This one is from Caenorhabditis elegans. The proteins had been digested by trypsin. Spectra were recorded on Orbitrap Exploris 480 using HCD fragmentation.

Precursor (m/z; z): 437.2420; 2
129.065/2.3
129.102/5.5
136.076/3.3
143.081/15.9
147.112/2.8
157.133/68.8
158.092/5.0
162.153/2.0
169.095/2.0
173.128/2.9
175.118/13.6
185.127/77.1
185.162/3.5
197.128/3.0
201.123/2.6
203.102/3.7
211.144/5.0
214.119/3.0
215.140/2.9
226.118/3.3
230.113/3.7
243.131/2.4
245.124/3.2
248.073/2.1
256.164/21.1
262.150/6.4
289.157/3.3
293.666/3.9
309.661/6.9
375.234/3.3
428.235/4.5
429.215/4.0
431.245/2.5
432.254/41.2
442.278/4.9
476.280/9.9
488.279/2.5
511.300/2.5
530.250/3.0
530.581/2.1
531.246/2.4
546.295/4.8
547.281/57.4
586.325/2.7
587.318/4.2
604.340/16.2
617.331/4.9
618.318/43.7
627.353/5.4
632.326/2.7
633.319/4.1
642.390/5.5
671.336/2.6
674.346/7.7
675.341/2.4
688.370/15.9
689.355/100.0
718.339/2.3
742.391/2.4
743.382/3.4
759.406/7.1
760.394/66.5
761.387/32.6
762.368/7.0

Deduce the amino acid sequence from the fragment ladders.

The precursor appears at m/z 437.2420 with charge 2+; its neutral mass is 872.469 Da.

In the y series, reading runs from the C-terminus and begins at water plus a proton (19.018):
y1 175.118: +156.100 = R
y2 262.150: +87.032 = S
y3 375.234: +113.084 = L/I
y4 432.254: +57.020 = G
y5 547.281: +115.027 = a mass that would fit D
y6 618.318: +71.037 = A
y7 689.355: +71.037 = A
y8 760.394: +71.039 = A
Whole peptide (MH+) minus the last y ion: 113.08 = L/I

b ladder as read from the N-terminus, with a proton (1.007) as the base:
b2 185.127: +184.120 = tentatively A + L/I, order unknown
b3 256.164: +71.037 = A

These singly charged ions give only part of the sequence: LAAA<gap 115.027>GLSR. Mass does not tell L from I, so L stands for either.

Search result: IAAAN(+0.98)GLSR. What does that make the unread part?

115.027 Da is N(+0.98), whose residues add up to 115.027.
Peptide mass: 872.472 Da (calculated).

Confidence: 0.99
Peak assignments:
- 175.118: y1
- 262.150: y2
- 375.234: y3
- 432.254: y4
- 547.281: y5
- 618.318: y6
- 309.661: y6++
- 689.355: y7
- 760.394: y8
- 185.127: b2
- 256.164: b3
- 158.092: y1-NH3
- 245.124: y2-NH3
- 530.250: y5-NH3
- 157.133: a2
- 428.235: parent-H2O++
- 143.081: internal AA
- 173.128: internal LS-CO
- 201.123: internal LS
- 214.119: internal AAA